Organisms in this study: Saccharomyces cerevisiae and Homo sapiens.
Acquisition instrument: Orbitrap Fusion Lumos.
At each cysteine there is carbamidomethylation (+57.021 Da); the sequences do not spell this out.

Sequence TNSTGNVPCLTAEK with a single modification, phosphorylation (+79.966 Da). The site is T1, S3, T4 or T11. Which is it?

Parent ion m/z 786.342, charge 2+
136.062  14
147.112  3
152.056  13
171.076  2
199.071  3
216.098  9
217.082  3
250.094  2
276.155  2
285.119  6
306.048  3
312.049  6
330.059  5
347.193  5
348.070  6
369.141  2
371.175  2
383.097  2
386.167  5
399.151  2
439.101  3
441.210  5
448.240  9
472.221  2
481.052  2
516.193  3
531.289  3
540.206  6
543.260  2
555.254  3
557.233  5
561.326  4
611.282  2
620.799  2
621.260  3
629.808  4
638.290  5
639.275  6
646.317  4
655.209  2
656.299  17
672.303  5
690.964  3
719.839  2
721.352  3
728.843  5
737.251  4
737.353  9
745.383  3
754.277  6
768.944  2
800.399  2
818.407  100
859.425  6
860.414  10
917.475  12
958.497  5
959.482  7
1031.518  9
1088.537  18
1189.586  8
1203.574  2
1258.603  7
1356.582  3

S3 is the modified position, so the peptide reads TNS[Phospho]TGNVPCLTAEK. Modification at S3 explains b3 at 383.097 and y11 at 1189.586; modification at T4 does not. Checked against b2 at 216.098 and y12 at 1356.582: S3 fits, no fit for T1. Ion(s) y7 at 818.407, y8 at 917.475 and y10 at 1088.537: match for S3, no match for T11.

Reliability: 99%
Marked peaks:
147.112  y1
199.071  b2-17
216.098  b2
276.155  y2
285.119  b3-98
347.193  y3
371.175  internal PCL
383.097  b3
386.167  b4-98
448.240  y4
472.221  internal PCLT
543.260  internal PCLTA
557.233  b6-98
561.326  y5
629.808  y12-98(2+)
655.209  b6
656.299  b7-98
672.303  internal PCLTAE
721.352  y6
737.251  b7-17
737.353  prec-98(2+)
754.277  b7
800.399  y7-18
818.407  y7
917.475  y8
1031.518  y9
1088.537  y10
1189.586  y11
1258.603  y12-98
1356.582  y12